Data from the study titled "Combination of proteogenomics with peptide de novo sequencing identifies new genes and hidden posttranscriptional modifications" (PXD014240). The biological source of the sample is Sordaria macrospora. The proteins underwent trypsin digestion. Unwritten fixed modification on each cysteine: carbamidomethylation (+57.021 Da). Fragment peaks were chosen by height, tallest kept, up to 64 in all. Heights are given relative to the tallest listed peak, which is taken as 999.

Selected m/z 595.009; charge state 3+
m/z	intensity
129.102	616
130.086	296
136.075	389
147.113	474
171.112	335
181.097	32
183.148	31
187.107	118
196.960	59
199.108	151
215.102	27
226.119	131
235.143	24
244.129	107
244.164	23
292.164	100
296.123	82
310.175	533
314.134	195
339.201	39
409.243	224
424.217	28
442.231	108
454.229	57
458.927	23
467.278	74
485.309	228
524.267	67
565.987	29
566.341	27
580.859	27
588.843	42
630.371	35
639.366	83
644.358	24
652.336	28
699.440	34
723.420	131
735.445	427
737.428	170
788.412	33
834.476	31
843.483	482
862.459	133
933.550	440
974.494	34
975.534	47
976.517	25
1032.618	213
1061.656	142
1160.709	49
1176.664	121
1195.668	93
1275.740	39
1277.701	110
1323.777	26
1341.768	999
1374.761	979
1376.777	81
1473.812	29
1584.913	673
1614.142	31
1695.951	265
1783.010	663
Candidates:
  PTDKPLRLPLQDVYK - 0.99
Modifications: none | Chemical formula: C82H135N21O23 | Calculated mass: 1782.0040 Da | Intensity explained: 77% | Bonds covered: 11 of 14 | From protein: Elongation factor 1-alpha (TEF, Q09069)
Fragment matches: 1341.768 [y11], 1374.761 [b12], 1584.913 [y13], 1783.010 [parent], 129.102 [y1-18], 310.175 [y2], 843.483 [y14(2+)], 147.113 [y1], 735.445 [y12(2+)], 136.075 [immonium Y], 171.112 [a2], 130.086 [y1-17], 409.243 [y3], 314.134 [b3], 737.428 [b13(2+)], 199.108 [b2], 862.459 [y7], 187.107 [int DV-28], 442.231 [b4], 244.129 [int DK], 292.164 [y2-18], 296.123 [b3-18], 524.267 [y4], 454.229 [int PLQD], 975.534 [y8], 339.201 [int PLQ], 630.371 [b11(2+)], 181.097 [b2-18], 834.476 [y14-18(2+)], 652.336 [y5], 424.217 [b4-18], 566.341 [b10(2+)], 215.102 [int DV], 1323.777 [y11-18]